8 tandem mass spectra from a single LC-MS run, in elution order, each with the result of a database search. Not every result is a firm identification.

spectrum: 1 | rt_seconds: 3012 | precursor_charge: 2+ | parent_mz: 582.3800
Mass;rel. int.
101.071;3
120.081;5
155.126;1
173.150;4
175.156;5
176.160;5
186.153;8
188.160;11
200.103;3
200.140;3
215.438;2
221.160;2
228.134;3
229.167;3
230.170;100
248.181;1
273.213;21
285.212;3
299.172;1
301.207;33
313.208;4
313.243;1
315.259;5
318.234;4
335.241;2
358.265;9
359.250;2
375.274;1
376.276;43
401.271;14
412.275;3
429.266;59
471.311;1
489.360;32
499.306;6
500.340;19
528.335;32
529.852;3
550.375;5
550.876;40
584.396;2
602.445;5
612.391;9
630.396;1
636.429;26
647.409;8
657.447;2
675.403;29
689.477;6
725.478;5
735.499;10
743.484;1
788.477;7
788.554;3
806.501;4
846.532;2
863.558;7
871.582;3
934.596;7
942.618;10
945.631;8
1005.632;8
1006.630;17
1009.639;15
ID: [+229.1629]-AGLGFLK[+229.1629]
Certainty: speculative
Other possibilities: [+229.1629]-AGLFGLK[+229.1629] (speculative)
Assigned peaks under the best match: 120.081 is immonium F, 228.134 is internal GLG, 230.170 is tag ion, 273.213 is a1, 301.207 is b1, 358.265 is y1-H2O, 359.250 is y1-NH3, 376.276 is y1, 471.311 is b3, 489.360 is y2, 500.340 is a4, 528.335 is b4, 636.429 is y3, 647.409 is a5, 675.403 is b5, 846.532 is y6-NH3, 863.558 is y6

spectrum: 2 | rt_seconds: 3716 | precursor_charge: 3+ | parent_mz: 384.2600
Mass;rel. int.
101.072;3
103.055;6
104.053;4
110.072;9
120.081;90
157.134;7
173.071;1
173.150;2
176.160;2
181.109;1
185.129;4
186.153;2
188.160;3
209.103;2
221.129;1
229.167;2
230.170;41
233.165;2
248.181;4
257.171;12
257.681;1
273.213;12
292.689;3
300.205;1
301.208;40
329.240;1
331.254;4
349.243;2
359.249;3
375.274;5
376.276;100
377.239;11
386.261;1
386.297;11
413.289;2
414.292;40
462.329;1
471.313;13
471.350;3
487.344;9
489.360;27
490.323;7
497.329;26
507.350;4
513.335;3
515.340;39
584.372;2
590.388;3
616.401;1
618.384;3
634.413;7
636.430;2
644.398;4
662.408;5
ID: none found

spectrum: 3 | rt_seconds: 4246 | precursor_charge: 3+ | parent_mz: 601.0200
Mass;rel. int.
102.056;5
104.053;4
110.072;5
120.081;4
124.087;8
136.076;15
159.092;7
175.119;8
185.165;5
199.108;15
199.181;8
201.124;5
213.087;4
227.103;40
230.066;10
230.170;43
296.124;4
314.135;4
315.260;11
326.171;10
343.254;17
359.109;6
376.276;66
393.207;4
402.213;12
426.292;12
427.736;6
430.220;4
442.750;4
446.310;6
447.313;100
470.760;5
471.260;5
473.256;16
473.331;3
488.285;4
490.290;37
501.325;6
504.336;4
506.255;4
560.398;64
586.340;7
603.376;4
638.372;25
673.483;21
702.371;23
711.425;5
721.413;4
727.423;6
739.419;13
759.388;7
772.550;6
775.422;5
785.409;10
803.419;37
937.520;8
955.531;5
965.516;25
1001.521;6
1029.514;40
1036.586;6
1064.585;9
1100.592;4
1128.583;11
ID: unidentified

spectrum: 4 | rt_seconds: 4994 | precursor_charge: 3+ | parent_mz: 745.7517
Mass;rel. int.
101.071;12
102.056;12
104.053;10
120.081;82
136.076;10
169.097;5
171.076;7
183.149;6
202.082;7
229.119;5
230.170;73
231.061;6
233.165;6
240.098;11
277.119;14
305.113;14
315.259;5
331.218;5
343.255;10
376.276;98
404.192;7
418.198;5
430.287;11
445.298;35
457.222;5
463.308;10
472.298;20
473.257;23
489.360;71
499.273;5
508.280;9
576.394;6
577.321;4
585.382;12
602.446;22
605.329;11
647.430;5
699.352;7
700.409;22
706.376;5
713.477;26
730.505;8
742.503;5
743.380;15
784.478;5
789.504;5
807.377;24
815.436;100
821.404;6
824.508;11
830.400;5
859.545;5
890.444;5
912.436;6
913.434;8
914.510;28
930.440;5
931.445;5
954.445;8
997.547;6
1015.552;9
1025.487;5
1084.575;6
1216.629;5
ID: unidentified

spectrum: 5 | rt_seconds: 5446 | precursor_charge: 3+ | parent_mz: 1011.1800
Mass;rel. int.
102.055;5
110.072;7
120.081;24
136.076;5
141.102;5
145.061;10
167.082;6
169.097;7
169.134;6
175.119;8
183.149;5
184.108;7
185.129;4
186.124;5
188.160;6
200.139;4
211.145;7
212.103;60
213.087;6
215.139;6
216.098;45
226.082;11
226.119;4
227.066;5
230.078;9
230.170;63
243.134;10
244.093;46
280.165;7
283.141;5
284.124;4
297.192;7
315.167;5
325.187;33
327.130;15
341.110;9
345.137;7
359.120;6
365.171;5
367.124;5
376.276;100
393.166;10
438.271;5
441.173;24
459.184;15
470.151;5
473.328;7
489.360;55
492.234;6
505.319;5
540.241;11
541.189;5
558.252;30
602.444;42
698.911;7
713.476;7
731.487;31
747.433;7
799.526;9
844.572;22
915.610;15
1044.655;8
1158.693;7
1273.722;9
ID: none found

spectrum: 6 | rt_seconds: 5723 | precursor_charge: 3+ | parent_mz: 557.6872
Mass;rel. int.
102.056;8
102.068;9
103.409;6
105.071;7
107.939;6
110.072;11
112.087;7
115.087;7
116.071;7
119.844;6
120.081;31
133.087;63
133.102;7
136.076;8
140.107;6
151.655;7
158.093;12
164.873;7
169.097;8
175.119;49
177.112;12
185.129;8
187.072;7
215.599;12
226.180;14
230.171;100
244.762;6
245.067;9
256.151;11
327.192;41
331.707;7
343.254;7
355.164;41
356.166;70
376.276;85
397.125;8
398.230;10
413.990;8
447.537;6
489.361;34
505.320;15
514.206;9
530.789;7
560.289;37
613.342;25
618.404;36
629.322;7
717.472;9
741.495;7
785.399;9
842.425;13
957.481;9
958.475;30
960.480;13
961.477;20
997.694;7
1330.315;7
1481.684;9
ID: unassigned

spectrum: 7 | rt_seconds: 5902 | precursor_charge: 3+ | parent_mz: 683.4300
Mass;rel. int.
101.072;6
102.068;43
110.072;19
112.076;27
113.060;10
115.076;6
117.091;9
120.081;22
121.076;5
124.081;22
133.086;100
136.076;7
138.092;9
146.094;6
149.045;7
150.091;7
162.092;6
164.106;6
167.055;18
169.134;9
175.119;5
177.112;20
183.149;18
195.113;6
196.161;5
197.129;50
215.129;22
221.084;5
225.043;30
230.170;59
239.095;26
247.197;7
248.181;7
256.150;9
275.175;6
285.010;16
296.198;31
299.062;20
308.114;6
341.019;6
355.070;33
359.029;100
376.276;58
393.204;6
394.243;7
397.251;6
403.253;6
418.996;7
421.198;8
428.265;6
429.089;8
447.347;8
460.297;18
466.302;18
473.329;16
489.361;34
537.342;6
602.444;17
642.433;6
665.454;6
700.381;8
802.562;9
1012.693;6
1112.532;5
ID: no peptide assigned

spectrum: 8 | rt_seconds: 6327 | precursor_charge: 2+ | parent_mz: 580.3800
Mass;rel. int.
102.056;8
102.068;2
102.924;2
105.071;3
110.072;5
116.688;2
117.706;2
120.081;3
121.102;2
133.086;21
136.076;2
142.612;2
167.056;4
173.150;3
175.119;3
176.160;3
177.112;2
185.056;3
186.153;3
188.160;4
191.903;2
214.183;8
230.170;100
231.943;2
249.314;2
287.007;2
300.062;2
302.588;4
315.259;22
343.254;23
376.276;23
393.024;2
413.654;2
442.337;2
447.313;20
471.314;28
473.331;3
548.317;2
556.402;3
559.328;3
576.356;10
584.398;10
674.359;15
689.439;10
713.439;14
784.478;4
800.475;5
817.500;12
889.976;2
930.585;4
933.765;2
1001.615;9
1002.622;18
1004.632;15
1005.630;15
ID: no confident match

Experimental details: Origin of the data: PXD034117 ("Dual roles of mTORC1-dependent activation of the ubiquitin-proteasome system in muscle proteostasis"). The sample derives from Mus musculus. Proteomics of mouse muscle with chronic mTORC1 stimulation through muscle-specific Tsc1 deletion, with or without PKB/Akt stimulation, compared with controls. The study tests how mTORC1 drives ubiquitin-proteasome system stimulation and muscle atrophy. Gastrocnemius or tibialis anterior lysed in SDC, trypsin digested, TMT 10-plex labeled, high-pH fractionated into 12 fractions; nanoLC (EASY-nLC 1000, C18, 90 min gradient) on Q Exactive HF, HCD. Sample conditions: material: skeletal muscle. Proteins were proteolysed with trypsin. Recorded on Q Exactive HF.